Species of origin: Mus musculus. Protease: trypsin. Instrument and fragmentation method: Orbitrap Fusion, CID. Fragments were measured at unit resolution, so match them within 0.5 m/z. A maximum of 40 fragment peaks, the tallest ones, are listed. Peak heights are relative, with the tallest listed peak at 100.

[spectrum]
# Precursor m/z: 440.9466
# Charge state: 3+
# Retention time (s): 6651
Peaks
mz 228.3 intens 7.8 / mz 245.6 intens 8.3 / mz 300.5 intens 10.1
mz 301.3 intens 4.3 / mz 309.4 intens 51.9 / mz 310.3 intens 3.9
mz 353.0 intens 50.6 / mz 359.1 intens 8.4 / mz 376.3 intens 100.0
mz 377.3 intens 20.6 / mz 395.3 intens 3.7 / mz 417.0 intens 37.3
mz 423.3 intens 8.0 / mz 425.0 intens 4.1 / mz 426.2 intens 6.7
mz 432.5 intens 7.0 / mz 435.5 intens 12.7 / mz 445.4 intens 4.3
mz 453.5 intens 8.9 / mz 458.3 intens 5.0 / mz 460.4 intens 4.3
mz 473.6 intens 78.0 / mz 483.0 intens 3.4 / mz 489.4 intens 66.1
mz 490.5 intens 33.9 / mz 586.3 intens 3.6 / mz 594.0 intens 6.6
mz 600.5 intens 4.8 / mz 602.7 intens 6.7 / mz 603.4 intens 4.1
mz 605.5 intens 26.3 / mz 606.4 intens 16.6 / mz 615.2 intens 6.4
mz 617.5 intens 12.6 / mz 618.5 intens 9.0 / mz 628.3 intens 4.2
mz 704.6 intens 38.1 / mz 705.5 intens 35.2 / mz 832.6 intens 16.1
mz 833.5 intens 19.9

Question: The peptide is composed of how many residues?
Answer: 7 residues in total.

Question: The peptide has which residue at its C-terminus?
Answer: Lysine (K)

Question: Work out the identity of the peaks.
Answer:
376.3 → y_1 +K(tmt)
489.4 → y_2 +I
617.5 → y_3 +Q
309.4 → y_3 2+
359.1 → y_4 2+ +V
605.5 → b_3 +(tmt)-DFL
704.6 → b_4 +V
353.0 → b_4 2+
832.6 → b_5 +Q
417.0 → b_5 2+
473.6 → b_6 2+ +I
600.5 → y_3-NH3
377.3 → y_1 13C

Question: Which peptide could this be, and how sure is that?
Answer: (tmt)-DFLVQIK(tmt) - probable